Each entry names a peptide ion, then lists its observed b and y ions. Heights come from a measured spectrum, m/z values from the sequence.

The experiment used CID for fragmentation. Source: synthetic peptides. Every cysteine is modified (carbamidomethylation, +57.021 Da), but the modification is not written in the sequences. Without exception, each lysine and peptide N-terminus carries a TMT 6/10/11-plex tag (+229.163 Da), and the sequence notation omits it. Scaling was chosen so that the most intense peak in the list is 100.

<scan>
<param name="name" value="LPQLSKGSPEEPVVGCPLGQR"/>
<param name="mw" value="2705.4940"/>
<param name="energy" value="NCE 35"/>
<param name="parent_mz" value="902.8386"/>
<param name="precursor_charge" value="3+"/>
<mass>343.254 360.199 473.283 541.792 563.373 568.366 570.336 591.884 635.400 681.450 683.927 719.361 730.366 748.448 787.388 812.969 861.496 886.456 911.030 960.564 970.017 985.525 989.075 1013.533 1069.090 1070.075 1082.578 1125.740 1134.104 1174.158 1182.761 1202.669 1211.620 1266.698 1269.793 1340.663 1437.715 1524.748 1581.769</mass>
<intensity>18 1 1 1 6 2 5 3 18 2 2 2 3 21 14 41 4 6 3 9 4 2 4 9 6 8 24 2 2 13 100 1 7 4 4 2 11 1 2</intensity>
<ann>"b1+" "y3+" "y4+" "y10++" "b6++" "b3+" "y5+" "b7++" "b8++" "b4+" "b9++" "y13++" "y6+" "b10++" "y7+" "b11++" "b12++" "y8+" "b13++" "b14++" "y16++" "y9+" "b15++" "y17++" "b16++" "y18++" "y10+" "b6+" "y19++" "b18++" "b7+" "b19++" "y11+" "b20++" "b8+" "y12+" "y13+" "y14+" "y15+"</ann>
</scan>

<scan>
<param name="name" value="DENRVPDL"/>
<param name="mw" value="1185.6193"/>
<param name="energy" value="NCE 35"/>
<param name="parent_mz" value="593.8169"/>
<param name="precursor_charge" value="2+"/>
<mass>344.182 345.197 372.696 422.230 443.250 470.756 474.240 528.270 713.394 744.384 842.437 843.452</mass>
<intensity>6 10 18 8 1 1 10 100 8 2 6 4</intensity>
<ann>"y3+" "b1+" "b4++" "b5++" "y4+" "b6++" "b2+" "b7++" "y6+" "b4+" "y7+" "b5+"</ann>
</scan>

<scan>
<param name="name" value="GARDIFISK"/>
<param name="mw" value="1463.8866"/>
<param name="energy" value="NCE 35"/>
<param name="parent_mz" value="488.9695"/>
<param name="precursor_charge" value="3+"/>
<mass>188.642 257.669 287.192 315.182 358.229 371.724 376.276 445.258 463.308 501.800 545.316 554.340 576.392 589.858 629.357 723.460 742.441 836.544 889.509 951.571 1002.593</mass>
<intensity>2 15 2 100 5 2 25 36 100 14 15 51 46 2 5 19 3 25 5 5 2</intensity>
<ann>"y1++" "b3++" "b1+" "b4++" "b2+" "b5++" "y1+" "b6++" "y2+" "b7++" "b8++" "y7++" "y3+" "y8++" "b4+" "y4+" "b5+" "y5+" "b6+" "y6+" "b7+"</ann>
</scan>

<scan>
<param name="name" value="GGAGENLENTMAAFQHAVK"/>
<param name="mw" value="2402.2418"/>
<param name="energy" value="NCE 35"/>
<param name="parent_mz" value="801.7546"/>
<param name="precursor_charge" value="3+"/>
<mass>273.694 287.192 342.224 344.213 376.276 406.253 415.250 472.272 475.344 479.787 515.306 546.381 550.824 601.314 616.345 666.868 683.440 715.357 788.411 811.499 828.441 844.953 901.975 929.441 957.484 958.567 964.960 966.496 995.007 1014.494 1029.604 1030.525 1071.527 1100.641 1172.574 1231.682 1303.615 1332.730 1374.652 1445.689 1446.772 1575.815 1592.758 1720.816</mass>
<intensity>2 4 19 3 100 3 14 6 90 18 26 90 9 16 10 8 93 37 7 19 23 6 9 57 53 57 41 3 6 64 36 22 17 22 19 7 11 3 17 25 18 2 10 16</intensity>
<ann>"y3++" "b1+" "y4++" "b2+" "y1+" "y5++" "b3+" "b4+" "y2+" "y6++" "y7++" "y3+" "y8++" "b5+" "y9++" "y10++" "y4+" "b6+" "y12++" "y5+" "b7+" "y13++" "y14++" "b16++" "b8+" "y6+" "b17++" "y15++" "y16++" "b18++" "y7+" "y17++" "b9+" "y8+" "b10+" "y9+" "b11+" "y10+" "b12+" "b13+" "y11+" "y12+" "b14+" "b15+"</ann>
</scan>

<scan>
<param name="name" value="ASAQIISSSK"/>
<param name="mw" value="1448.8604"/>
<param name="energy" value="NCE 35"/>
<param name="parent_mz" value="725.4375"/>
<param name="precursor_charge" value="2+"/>
<mass>301.207 375.732 376.276 388.239 432.274 459.276 463.308 496.303 550.340 587.335 637.372 700.419 750.456 813.503 863.540 900.535 987.567 991.599 1062.636 1074.599 1149.668</mass>
<intensity>22 1 18 24 2 25 27 1 40 84 100 89 86 69 51 25 7 31 23 6 38</intensity>
<ann>"b1+" "y5++" "y1+" "b2+" "y6++" "b3+" "y2+" "y7++" "y3+" "b4+" "y4+" "b5+" "y5+" "b6+" "y6+" "b7+" "b8+" "y7+" "y8+" "b9+" "y9+"</ann>
</scan>

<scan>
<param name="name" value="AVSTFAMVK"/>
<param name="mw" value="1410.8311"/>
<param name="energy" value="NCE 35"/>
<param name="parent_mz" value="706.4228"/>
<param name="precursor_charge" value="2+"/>
<mass>301.207 376.276 400.276 463.273 475.344 487.308 506.789 556.323 588.355 606.385 677.422 735.424 806.461 824.490 925.538 937.501 1012.570 1036.570 1111.638</mass>
<intensity>39 100 37 3 33 22 56 1 25 37 80 27 45 32 27 43 62 51 36</intensity>
<ann>"b1+" "y1+" "b2+" "y6++" "y2+" "b3+" "y7++" "y8++" "b4+" "y3+" "y4+" "b5+" "b6+" "y5+" "y6+" "b7+" "y7+" "b8+" "y8+"</ann>
</scan>

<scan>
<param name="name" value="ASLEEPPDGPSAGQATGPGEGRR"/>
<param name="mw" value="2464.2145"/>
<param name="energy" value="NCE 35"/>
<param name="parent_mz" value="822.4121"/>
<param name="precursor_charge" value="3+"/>
<mass>388.242 501.323 622.311 630.366 671.358 699.348 756.861 759.409 805.388 853.914 856.461 918.435 1039.499 1068.541 1083.015 1125.562 1146.059 1380.684</mass>
<intensity>2 2 1 7 1 100 5 26 4 18 1 3 1 35 3 1 3 1</intensity>
<ann>"y3+" "b3+" "y13++" "b4+" "y6+" "y15++" "y16++" "b5+" "y17++" "y18++" "b6+" "y19++" "y21++" "b8+" "y22++" "b9+" "b22++" "b12+"</ann>
</scan>

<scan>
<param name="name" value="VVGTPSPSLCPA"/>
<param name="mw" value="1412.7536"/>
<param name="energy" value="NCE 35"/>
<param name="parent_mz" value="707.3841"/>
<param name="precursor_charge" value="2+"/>
<mass>329.239 347.138 428.307 460.222 485.328 586.376 644.307 683.429 770.461 828.392 954.546 986.461 1067.630 1085.530 1227.661</mass>
<intensity>12 42 6 2 2 24 45 2 53 14 5 4 74 3 100</intensity>
<ann>"b1+" "y3+" "b2+" "y4+" "b3+" "b4+" "y6+" "b5+" "b6+" "y8+" "b8+" "y10+" "b9+" "y11+" "b10+"</ann>
</scan>

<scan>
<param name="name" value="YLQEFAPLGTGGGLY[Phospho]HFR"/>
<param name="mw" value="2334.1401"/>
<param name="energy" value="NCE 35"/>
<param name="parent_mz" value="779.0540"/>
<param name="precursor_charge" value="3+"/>
<mass>322.187 351.642 393.234 408.184 436.694 459.246 465.205 493.716 506.318 544.240 572.750 629.292 634.376 677.819 702.276 713.337 763.419 786.872 815.360 872.381 910.487 929.403 981.524 986.424 1007.487 1081.021 1087.472 1144.494 1191.661 1248.683 1257.578 1349.730 1354.630 1406.752 1463.773</mass>
<intensity>3 3 2 3 5 5 8 10 4 5 11 6 8 86 13 12 27 1 4 9 21 13 100 22 5 6 9 17 10 3 3 2 12 1 1</intensity>
<ann>"y2+" "y4++" "b1+" "y5++" "y6++" "y3+" "y7++" "y8++" "b2+" "y9++" "y10++" "y11++" "b3+" "y12++" "y4+" "y13++" "b4+" "y14++" "y5+" "y6+" "b5+" "y7+" "b6+" "y8+" "b16++" "b17++" "y9+" "y10+" "b8+" "b9+" "y11+" "b10+" "y12+" "b11+" "b12+"</ann>
</scan>

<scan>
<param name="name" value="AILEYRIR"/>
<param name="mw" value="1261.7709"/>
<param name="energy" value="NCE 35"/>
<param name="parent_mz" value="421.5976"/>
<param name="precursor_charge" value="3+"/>
<mass>175.119 288.203 301.207 304.187 414.291 481.793 488.295 527.375 544.837 656.418</mass>
<intensity>4 2 1 100 7 1 7 7 3 31</intensity>
<ann>"y1+" "y2+" "b1+" "y4++" "b2+" "y7++" "b6++" "b3+" "b7++" "b4+"</ann>
</scan>